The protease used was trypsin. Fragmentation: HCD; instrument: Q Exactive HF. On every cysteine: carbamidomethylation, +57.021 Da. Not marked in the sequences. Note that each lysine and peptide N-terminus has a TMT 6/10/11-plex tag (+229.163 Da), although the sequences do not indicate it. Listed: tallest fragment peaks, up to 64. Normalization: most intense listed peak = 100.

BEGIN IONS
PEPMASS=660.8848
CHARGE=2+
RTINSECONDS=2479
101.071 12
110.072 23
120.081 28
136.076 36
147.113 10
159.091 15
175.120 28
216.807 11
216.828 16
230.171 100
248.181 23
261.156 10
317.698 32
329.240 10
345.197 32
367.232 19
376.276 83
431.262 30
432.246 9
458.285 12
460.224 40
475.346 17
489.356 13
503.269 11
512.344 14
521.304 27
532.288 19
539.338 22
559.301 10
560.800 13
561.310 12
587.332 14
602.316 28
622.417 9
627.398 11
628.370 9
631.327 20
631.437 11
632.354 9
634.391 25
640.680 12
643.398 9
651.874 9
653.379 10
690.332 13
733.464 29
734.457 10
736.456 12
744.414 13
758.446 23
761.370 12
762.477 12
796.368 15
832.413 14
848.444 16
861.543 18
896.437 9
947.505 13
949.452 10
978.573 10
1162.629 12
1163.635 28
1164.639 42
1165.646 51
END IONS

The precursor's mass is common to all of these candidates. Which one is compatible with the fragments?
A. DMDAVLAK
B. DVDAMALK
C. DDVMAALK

Pick C, DDVMAALK.

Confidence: firm
Interpreted peaks: tag ion at 230.171, b1+ at 345.197, y1+ at 376.276, b2+ at 460.224, y2+ at 489.356, b3+ at 559.301, y4+ at 631.437, p-H2O++ at 651.874, b4+ at 690.332, b5+ at 761.370, y5+ at 762.477, b6+ at 832.413, y6+ at 861.543